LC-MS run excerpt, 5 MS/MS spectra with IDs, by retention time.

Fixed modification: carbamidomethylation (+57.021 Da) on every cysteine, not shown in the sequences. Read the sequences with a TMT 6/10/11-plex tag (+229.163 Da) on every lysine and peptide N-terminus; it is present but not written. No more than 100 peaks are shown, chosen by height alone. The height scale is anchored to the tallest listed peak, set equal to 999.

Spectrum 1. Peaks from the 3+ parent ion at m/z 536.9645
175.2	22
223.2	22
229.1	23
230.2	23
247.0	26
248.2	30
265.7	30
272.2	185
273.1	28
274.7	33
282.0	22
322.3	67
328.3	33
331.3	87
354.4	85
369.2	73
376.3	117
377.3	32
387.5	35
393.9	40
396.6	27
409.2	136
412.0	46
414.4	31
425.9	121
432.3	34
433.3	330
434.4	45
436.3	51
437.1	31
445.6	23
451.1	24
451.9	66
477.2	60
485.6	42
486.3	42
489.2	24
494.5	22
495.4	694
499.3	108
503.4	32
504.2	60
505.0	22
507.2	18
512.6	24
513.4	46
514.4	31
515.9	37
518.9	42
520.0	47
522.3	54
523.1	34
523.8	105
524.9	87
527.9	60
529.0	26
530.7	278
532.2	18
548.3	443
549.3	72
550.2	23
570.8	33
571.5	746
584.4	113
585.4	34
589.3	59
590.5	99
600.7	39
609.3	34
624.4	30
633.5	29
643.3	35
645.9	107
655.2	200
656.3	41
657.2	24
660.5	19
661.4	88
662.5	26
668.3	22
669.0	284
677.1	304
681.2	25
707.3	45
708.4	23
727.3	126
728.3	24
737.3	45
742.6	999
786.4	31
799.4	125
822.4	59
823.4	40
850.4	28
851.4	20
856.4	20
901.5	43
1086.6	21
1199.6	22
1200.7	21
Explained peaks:
  175.2 y1 +R
  272.2 y2 +P
  409.2 y3 +H
  522.3 y4 +L
  707.3 y6 +GQ
  354.4 y6++
  822.4 y7 +D
  477.2 y8++ +M
  548.3 y10++ +AA
  513.4 b3 +AVL
  584.4 b4 +A
  655.2 b5 +A
  786.4 b6 +M
  901.5 b7 +D
  1086.6 b9 +GQ
  1199.6 b10 +L
  669.0 b11++ +H
  495.4 b3-H2O
  530.7 prec-H2O+++
  585.4 b4 isotope
  656.3 b5 isotope
  708.4 y6 isotope
  823.4 y7 isotope
  1200.7 b10 isotope
Putative peptide: AVLAAMDGQLHPR at M+1
Posterior probability: 90%

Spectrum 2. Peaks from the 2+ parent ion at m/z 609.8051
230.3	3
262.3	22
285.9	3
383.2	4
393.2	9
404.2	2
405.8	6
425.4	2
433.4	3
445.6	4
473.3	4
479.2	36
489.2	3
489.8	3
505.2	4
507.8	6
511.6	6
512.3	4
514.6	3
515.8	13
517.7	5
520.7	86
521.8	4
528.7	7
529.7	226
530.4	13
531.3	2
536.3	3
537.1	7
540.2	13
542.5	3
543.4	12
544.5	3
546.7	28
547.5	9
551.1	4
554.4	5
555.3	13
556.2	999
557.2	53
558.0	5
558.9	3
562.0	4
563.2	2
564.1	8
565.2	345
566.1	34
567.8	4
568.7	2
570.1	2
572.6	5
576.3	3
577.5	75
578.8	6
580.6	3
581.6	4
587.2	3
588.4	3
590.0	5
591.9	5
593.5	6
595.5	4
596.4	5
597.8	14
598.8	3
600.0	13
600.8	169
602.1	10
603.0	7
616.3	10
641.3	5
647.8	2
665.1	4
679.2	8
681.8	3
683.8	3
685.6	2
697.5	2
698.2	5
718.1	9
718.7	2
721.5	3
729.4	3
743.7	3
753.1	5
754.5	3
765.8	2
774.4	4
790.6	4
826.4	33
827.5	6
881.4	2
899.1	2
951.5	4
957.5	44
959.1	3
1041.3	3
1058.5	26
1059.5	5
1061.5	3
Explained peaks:
  262.3 y3 +TAA
  957.5 b6
  1058.5 b7 +T
  600.8 prec-H2O++
  1059.5 b7 isotope
Putative peptide: YFTGQMTAA
Posterior probability: 90%

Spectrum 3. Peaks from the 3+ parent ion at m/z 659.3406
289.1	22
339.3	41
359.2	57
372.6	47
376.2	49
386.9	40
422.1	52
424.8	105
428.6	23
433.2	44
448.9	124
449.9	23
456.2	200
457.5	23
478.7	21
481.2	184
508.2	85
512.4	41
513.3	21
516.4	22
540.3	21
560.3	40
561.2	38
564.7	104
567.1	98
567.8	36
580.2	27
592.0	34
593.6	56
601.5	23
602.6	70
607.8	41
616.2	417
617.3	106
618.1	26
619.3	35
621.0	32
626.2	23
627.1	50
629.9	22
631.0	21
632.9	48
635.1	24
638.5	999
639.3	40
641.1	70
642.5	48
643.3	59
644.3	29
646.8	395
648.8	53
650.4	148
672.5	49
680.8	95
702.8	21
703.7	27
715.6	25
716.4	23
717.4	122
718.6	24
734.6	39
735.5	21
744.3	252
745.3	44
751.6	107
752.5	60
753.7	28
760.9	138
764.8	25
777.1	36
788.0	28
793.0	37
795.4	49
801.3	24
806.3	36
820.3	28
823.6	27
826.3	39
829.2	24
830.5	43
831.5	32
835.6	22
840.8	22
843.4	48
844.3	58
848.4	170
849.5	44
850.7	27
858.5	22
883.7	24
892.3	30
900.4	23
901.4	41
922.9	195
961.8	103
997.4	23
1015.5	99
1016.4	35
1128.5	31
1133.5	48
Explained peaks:
  359.2 y3 +PSR
  456.2 y4 +P
  616.2 y5 +C
  744.3 y6 +Q
  843.4 y7 +V
  900.4 y8 +G
  1015.5 y9 +N[Deamidated]
  508.2 y9++
  1128.5 y10 +L
  564.7 y10++
  717.4 b4
  848.4 b5 +M
  424.8 b5++
  1133.5 b8 +LN[Deamidated]G
  567.1 b8++
  680.8 b10++ +VQ
  760.9 b11++ +C
  617.3 y5 isotope
  745.3 y6 isotope
  849.5 b5 isotope
  1016.4 y9 isotope
Putative peptide: M[Oxidation]LNIMLN[Deamidated]GVQCPPSR
Posterior probability: 95%

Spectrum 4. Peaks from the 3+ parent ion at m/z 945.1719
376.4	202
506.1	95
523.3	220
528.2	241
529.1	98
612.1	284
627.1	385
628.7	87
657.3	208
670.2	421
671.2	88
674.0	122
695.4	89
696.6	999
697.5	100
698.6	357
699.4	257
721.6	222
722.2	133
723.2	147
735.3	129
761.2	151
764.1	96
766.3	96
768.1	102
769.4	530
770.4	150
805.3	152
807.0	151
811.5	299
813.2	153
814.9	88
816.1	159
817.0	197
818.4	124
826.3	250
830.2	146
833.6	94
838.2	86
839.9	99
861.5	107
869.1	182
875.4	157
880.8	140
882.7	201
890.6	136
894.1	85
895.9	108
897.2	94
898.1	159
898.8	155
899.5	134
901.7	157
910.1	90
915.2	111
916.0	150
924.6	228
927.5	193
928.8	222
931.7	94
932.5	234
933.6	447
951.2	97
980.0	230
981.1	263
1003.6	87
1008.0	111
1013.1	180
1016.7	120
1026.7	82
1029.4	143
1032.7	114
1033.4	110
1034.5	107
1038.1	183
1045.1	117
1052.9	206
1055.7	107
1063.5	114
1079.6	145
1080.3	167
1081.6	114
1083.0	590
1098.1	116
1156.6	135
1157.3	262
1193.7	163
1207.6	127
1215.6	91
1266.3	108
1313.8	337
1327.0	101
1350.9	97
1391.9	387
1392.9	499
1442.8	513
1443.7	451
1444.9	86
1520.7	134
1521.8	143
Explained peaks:
  523.3 y2 +FK
  670.2 y3 +F
  932.5 y5 +YV
  1079.6 y6 +F
  1207.6 y8 +GA
  1391.9 y10 +PS
  696.6 y10++
  1520.7 y11 +E
  890.6 y13++ +CV
  528.2 b3 +QAV
  627.1 b4 +V
  698.6 b5 +A
  826.3 b7 +AG
  1313.8 b11
  657.3 b11++
  1442.8 b12 +E
  1083.0 b19++
  769.4 y4 or b6
  529.1 b3 isotope
  671.2 y3 isotope
  1443.7 b12 isotope
Putative peptide: QAVVAAGLDCVEPSGAFYVFFK
Posterior probability: 99%

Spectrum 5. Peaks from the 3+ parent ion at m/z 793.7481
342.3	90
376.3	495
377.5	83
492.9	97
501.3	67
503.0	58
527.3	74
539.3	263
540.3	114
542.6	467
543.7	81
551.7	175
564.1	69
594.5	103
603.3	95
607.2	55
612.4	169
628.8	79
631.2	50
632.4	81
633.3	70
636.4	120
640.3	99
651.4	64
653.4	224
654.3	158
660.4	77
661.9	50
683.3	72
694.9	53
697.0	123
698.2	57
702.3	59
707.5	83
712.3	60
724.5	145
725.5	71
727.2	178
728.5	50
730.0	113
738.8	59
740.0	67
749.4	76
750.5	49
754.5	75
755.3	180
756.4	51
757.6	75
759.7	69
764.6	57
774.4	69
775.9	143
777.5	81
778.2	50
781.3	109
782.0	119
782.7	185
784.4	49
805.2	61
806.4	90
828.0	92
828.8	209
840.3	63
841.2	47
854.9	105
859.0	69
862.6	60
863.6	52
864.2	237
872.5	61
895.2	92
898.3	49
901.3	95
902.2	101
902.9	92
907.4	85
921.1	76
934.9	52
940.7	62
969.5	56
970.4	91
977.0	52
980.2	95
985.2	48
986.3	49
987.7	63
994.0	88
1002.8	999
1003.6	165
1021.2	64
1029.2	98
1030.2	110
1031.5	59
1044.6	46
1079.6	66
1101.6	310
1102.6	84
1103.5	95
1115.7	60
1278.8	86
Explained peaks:
  376.3 y1 +K
  539.3 y2 +Y
  653.4 y3 +N
  724.5 y4 +A
  1115.7 y7 +EDF
  1278.8 y8 +Y
  740.0 y10++ +TV
  612.4 b4
  754.5 b6 +AA
  1101.6 b9 +FTV
  551.7 b9++
  864.2 b14++
  921.1 b15++ +N
  1002.8 b16++ +Y
  636.4 y3-NH3
  492.9 b8-H2O++
  542.6 b9-H2O++
  377.5 y1 isotope
  540.3 y2 isotope
  725.5 y4 isotope
  1102.6 b9 isotope
Putative peptide: GPVEAAFTVYEDFANYK
Posterior probability: 99%

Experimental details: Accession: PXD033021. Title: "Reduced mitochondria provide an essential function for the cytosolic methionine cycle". The origin of the sample is Paratrimastix pyriformis. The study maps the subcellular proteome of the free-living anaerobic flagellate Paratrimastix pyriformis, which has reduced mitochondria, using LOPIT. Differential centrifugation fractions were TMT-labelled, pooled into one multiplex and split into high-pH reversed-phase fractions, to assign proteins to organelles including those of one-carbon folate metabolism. The peptides result from digestion with trypsin. The instrument in this experiment was Orbitrap Fusion; ions were fragmented by CID. Fragment tolerance: 0.5 m/z.